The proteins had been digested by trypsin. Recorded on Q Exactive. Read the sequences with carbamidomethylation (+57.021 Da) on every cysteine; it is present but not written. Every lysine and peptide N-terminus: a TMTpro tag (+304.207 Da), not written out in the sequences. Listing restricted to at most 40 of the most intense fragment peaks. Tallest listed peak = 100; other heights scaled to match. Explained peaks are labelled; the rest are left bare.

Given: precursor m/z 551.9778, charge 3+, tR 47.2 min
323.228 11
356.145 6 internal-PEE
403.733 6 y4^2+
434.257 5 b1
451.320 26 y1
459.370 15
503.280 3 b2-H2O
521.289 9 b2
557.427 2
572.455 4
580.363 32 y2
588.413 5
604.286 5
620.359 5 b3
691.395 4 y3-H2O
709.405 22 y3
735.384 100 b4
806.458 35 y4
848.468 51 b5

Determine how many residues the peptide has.
Residue count: 9.

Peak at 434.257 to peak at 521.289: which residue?
With a residue mass of 87.032, serine (S) matches the gap of 87.032.

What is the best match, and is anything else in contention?
ESVDLPEEK (confidence 0.99)